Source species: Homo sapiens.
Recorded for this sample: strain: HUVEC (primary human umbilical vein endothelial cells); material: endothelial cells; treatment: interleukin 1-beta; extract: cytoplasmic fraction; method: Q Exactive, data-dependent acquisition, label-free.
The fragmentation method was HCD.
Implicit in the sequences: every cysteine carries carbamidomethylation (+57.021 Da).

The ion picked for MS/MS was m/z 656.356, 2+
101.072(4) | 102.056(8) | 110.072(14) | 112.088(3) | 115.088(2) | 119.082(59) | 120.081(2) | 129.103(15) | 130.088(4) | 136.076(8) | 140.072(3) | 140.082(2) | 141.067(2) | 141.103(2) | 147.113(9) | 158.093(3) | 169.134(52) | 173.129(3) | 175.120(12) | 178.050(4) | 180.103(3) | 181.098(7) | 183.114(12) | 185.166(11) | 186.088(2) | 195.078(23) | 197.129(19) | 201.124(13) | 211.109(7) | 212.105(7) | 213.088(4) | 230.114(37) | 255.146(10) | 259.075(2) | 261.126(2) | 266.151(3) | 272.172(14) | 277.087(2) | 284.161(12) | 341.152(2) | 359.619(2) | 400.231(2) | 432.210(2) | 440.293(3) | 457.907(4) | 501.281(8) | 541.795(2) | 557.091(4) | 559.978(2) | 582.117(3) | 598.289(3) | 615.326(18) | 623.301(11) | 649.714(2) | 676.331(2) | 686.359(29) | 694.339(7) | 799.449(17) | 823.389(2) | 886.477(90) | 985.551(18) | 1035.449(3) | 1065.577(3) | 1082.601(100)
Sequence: TQPVSLANTQPR
P(correct): 0.99
Elemental formula: C55H94N18O19; Calculated monoisotopic mass: 1310.6943 Da; Intensity explained: 67%; Cleavages seen: 10 of 11; Protein: Zyxin (ZYX, Q15942); Neutral mass: 1310.697 Da
Fragment ions: y10 (1082.601), y8 (886.477), int(PV-28) (169.134), b2 (230.114), y6 (686.359), int(PV) (197.129), y9 (985.551), y5 (615.326), y7 (799.449), y2 (272.172), int(SL) (201.124), int(PVS) (284.161), y1 (175.120), int(SL-18) (183.114), y2-17 (255.146), y4 (501.281), b2-18 (212.105), immonium Q (101.072), b2-17 (213.088), immonium R-17 (112.088), y1-17 (158.093), int(PVS-18) (266.151), y5-17 (598.289), y10-17 (1065.577), int(SL-28) (173.129), y3 (400.231), int(AN) (186.088)